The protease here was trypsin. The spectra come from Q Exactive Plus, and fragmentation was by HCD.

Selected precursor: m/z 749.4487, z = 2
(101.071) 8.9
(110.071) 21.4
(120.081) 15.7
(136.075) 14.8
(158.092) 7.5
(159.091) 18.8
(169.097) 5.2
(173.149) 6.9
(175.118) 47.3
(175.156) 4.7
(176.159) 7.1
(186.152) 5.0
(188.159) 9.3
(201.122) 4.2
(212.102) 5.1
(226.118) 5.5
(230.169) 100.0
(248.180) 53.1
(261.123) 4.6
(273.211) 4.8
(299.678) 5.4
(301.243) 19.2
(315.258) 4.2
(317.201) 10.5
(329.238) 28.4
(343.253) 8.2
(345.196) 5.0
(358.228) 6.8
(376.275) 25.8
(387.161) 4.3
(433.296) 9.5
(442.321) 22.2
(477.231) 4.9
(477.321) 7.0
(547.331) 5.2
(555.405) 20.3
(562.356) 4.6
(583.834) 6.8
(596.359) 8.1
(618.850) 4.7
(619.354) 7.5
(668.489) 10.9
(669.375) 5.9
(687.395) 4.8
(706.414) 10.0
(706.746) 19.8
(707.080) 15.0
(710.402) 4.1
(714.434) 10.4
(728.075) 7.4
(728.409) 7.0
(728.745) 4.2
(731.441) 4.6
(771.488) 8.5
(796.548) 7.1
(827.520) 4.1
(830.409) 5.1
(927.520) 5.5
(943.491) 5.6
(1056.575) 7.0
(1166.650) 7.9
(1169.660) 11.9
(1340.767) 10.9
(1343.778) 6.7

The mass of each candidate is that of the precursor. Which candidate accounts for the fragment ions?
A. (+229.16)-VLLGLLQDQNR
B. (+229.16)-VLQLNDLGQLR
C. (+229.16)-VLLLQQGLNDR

Final answer: C, (+229.16)-VLLLQQGLNDR. Compare the matched b and y ions: 7 for A, 5 for B and 10 for C.

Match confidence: 99%
Annotated peaks:
y1 +R	175.12
y7	830.41
y8 +L	943.49
y9 +L	1056.58
y10 +L	1169.66
b1 +(+229.16)-V	329.24
b2 +L	442.32
b3 +L	555.41
b4 +L	668.49
b5 +Q	796.55
y1-NH3	158.09
y3-NH3	387.16
a1	301.24
Q immonium	101.07
intact tag	230.17